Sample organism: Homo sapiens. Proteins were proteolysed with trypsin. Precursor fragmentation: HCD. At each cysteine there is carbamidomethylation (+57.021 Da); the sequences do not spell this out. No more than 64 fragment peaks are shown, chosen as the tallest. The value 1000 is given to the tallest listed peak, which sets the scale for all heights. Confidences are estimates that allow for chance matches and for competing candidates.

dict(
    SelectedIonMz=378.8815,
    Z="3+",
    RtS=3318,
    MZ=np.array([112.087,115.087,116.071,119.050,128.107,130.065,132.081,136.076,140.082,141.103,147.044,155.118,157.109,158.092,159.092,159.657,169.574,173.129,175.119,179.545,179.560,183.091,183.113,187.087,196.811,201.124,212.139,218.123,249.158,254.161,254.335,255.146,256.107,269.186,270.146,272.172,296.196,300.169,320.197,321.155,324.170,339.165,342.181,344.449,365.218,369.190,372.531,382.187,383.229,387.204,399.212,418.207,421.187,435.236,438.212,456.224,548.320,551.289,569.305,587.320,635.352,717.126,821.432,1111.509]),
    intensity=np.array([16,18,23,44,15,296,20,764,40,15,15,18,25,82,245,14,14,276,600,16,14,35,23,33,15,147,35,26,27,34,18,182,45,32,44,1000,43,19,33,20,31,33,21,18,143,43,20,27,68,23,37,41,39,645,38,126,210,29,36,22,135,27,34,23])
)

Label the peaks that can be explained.
175.119 = y1+, 272.172 = y2+, 435.236 = y3+, 218.123 = y3++, 548.320 = y4+, 635.352 = y5+, 821.432 = y6+, 201.124 = b2+, 587.320 = b5+, 157.109 = y1-H2O+, 158.092 = y1-NH3+, 254.161 = y2-H2O+, 255.146 = y2-NH3+, 418.207 = y3-NH3+, 183.113 = b2-H2O+, 296.196 = b3-H2O+, 569.305 = b5-H2O+, 173.129 = a2+, 300.169 = LW internal, 369.190 = SLW-H2O internal, 387.204 = SLW internal, 112.087 = Imm-R-NH3, 136.076 = Imm-Y, 159.092 = Imm-W

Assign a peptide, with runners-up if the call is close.
ISLWSLYPR (confident, 99%)